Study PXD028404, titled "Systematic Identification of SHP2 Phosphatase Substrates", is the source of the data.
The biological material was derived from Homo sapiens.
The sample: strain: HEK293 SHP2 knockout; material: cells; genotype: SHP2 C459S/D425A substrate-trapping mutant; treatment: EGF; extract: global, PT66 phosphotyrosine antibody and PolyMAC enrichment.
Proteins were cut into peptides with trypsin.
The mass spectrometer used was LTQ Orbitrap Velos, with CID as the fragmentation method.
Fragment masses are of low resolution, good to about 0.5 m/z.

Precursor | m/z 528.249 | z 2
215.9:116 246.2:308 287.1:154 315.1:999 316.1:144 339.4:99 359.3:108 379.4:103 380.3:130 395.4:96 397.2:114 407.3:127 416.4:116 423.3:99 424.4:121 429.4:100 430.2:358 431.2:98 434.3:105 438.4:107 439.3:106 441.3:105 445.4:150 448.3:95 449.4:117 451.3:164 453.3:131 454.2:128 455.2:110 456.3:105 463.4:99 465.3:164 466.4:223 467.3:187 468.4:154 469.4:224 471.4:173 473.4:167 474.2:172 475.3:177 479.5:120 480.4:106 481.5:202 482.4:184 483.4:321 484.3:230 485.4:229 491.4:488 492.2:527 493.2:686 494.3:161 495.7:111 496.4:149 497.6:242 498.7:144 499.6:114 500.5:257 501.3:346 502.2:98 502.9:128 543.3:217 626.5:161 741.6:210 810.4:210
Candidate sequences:
* Y(ph)ADLPGIAR [99%]
Chemical formula: C44H71N12O16P | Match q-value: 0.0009 | Residues the ladder does not order: Y1-A2, A8-R9
Marked peaks: 246.2 y2, 287.1 a2, 315.1 b2, 359.3 y3, 416.4 y4, 430.2 b3, 431.2 b3 iso1, 496.4 y5-NH3, 543.3 b4, 626.5 y6, 741.6 y7, 810.4 b7